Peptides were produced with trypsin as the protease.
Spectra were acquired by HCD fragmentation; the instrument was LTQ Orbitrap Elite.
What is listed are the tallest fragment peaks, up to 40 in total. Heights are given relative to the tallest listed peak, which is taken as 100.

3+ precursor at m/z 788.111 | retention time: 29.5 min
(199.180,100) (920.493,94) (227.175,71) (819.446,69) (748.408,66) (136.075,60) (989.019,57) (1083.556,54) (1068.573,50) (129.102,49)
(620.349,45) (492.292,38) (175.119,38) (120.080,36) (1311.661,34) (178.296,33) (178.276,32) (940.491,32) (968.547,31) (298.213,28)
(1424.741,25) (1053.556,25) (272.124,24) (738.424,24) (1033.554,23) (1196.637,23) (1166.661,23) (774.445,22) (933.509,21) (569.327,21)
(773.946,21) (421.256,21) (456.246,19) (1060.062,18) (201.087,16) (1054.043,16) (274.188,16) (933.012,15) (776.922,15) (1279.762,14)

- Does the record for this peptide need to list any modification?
  No modification to report.

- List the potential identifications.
    LLAEAALQKLDLYTAQQAFVR | very high

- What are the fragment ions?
  120.080,immonium F
136.075,immonium Y
175.119,y1
199.180,a2
201.087,int(AE)
227.175,b2
272.124,int(AEA)
274.188,y2
298.213,b3
421.256,y3
492.292,y4
569.327,b6
620.349,y5
748.408,y6
776.922,y13 2+
819.446,y7
920.493,y8
933.012,y16 2+
933.509,y16 2+ isotope
968.547,y17 2+
1060.062,y19-NH3 2+
1068.573,y19 2+
1083.556,y9
1166.661,b11
1196.637,y10
1279.762,b12
1311.661,y11
1424.741,y12

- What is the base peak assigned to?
  The peak at m/z 199.180 comes from a2, that is, the first 2 residues (LL), charge 1+, minus CO.

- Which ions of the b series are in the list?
  b2, b3, b6, b11 and b12.